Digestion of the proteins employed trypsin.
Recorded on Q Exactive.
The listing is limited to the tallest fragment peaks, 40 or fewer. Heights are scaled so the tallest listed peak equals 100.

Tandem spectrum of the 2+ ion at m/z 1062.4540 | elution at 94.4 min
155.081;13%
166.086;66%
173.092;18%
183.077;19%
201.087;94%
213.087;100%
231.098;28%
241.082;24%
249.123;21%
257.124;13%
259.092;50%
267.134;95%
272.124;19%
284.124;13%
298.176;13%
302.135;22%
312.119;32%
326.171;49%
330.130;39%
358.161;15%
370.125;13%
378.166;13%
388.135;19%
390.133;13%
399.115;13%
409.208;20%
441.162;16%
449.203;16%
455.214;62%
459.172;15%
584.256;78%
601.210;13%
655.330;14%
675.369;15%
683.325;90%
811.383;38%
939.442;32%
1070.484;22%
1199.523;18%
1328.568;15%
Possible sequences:
1. PDIEEVQQMEEEAEAETF, near certain
PTMs: none | Molecular formula: C89H134N20O38S | Theoretical neutral mass: 2122.8889 Da | Explained intensity: 93% | Bonds covered: 12 of 17 | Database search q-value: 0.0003 | Observed mass: 2122.893 Da
Fragment ions:
155.081;13% = ?
166.086;66% = y1+
173.092;18% = int. EA-CO
183.077;19% = int. EA-H2O
201.087;94% = int. EA
213.087;100% = b2+
231.098;28% = int. ET
241.082;24% = int. EE-H2O
249.123;21% = y2-H2O+
257.124;13% = int. QQ
259.092;50% = int. EE
267.134;95% = y2+
272.124;19% = int. AEA
284.124;13% = int. AET-H2O
298.176;13% = a3+
302.135;22% = int. AET
312.119;32% = int. EEA-H2O
326.171;49% = b3+
330.130;39% = int. EEA
358.161;15% = int. DIE
370.125;13% = int. EEE-H2O
378.166;13% = y3-H2O+
388.135;19% = int. EEE
390.133;13% = int. MEE
399.115;13% = ?
409.208;20% = ?
441.162;16% = ?
449.203;16% = y4-H2O+
455.214;62% = b4+
459.172;15% = int. EEEA
584.256;78% = b5+
601.210;13% = ?
655.330;14% = a6+
675.369;15% = ?
683.325;90% = b6+
811.383;38% = b7+
939.442;32% = b8+
1070.484;22% = b9+
1199.523;18% = b10+
1328.568;15% = b11+